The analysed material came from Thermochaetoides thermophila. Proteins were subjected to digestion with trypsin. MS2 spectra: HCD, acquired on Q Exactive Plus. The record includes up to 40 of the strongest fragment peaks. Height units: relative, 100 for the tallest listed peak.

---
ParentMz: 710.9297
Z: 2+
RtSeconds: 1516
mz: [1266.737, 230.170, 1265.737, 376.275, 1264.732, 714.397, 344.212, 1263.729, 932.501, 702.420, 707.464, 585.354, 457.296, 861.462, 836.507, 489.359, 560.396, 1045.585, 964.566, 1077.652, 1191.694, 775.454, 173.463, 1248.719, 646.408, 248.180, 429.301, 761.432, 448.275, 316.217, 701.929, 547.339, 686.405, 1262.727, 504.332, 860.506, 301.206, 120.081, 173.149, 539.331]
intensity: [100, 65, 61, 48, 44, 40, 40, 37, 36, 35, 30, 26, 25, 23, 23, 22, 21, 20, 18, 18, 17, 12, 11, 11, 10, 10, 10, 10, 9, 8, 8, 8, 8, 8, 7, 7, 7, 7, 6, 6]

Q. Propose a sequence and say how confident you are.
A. (+229.16)-AFIVDVGGGK(+229.16), probability 95%

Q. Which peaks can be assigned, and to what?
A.
- immonium F, 120.081
- intact tag, 230.170
- b1, 301.206
- y1, 376.275
- b2, 448.275
- y4, 547.339
- y5, 646.408
- prec-H2O++, 701.929
- prec-NH3++, 702.420
- y6, 761.432
- b5, 775.454
- y7, 860.506
- b9, 1045.585
Probably co-isolated: (+229.16)-NLQEFALK(+229.16), charge 2, m/z 710.93; its peaks: b2 457.296, y2 489.359, y3 560.396, b3 585.354, y4 707.464, b4 714.397, y5 836.507, b5 861.462, b6 932.501, y6 964.566, y7 1077.652